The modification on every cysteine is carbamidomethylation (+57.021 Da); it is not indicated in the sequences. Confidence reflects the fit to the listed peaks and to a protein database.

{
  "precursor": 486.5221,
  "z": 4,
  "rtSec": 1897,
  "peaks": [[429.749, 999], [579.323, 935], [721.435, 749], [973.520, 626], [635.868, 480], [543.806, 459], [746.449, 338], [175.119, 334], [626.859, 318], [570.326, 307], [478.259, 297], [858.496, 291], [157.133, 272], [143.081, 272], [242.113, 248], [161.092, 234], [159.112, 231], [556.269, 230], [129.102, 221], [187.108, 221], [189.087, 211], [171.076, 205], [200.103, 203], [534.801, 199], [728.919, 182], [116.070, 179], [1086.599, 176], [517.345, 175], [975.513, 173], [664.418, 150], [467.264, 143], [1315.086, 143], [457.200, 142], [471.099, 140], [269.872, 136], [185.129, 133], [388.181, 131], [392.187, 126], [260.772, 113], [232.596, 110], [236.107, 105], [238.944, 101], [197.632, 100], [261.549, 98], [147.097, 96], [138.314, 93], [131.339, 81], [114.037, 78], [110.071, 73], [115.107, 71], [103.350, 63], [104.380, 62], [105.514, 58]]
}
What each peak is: 175.119 -> y1, 517.345 -> y4, 664.418 -> y5, 721.435 -> y6, 858.496 -> y7, 429.749 -> y7^2+, 973.520 -> y8, 1086.599 -> y9, 543.806 -> y9^2+, 579.323 -> y10^2+, 635.868 -> y11^2+, 728.919 -> y13^2+, 189.087 -> b2, 388.181 -> b5, 478.259 -> y8-18^2+, 534.801 -> y9-18^2+, 570.326 -> y10-18^2+, 626.859 -> y11-18^2+, 171.076 -> b2-18, 242.113 -> b3-18, 556.269 -> b7-18, 161.092 -> a2, 143.081 -> internal AA, 157.133 -> internal IA-28, 159.112 -> internal VS-28, 185.129 -> internal IA, 187.108 -> internal VS, 200.103 -> internal AAG, 110.071 -> immonium H
Call: STAAGVSVIALDHGFTIKR - 99%
Molecular formula: C86H143N25O26
Calculated monoisotopic mass: 1942.0636 Da
Precursor mass error: -2.2 ppm
Explained intensity: 76%
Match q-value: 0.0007
Neutral mass: 1942.059 Da
Specificity: one end was not made by the enzyme
Stretches of unproven order: S1-T2, A3-G5, S7-V8, T16-K18

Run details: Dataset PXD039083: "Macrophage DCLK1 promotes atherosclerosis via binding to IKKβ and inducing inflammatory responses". Sample organism: Homo sapiens. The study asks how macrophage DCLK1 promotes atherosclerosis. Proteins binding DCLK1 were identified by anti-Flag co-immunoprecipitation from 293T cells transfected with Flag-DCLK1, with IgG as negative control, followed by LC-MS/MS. Sample conditions: strain: HEK293T; material: cell lysate immunoprecipitate; genotype: Flag-DCLK1 overexpression; extract: co-immunoprecipitation. Peptides were produced with trypsin as the protease. Recorded with HCD fragmentation (instrument: Q Exactive Plus).